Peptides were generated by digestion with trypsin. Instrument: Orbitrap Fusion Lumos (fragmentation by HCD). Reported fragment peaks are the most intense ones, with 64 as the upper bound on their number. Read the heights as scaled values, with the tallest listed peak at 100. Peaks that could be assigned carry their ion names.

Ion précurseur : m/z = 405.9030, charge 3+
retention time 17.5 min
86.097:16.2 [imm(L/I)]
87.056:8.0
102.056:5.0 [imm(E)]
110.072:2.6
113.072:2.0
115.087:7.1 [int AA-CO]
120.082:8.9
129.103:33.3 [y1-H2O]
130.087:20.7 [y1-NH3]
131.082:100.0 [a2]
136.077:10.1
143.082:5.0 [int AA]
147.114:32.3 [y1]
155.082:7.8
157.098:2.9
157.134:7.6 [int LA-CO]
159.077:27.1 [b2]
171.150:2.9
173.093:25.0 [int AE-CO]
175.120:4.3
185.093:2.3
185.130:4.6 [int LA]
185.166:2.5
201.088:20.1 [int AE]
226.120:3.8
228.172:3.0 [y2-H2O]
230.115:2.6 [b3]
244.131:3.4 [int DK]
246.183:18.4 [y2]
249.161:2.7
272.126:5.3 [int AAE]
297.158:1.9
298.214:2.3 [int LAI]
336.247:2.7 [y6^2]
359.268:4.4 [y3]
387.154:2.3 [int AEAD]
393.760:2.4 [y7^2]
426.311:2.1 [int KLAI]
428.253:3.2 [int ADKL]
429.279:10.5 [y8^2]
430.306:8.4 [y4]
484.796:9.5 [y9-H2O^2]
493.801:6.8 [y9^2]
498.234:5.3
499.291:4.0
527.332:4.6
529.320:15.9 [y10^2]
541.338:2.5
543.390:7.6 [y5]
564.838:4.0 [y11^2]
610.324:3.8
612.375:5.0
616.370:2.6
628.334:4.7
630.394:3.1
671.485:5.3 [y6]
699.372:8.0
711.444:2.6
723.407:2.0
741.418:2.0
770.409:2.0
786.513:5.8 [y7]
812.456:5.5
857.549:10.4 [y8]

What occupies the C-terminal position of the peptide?
Lysine, symbol K.

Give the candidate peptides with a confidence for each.
- SAAEADKLAIVK (confidence 99%)

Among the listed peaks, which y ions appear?
y1, y2, y3, y4, y5, y6, y7, y8, y9, y10 and y11.

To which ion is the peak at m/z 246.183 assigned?
m/z 246.183 is labelled y2, which refers to the last 2 residues (VK), charge 1+.

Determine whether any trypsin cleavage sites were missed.
Number missed: 1, directly after K7.

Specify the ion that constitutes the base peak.
The identity of the m/z 131.082 peak is a2: the first 2 residues (SA), charge 1+, minus CO.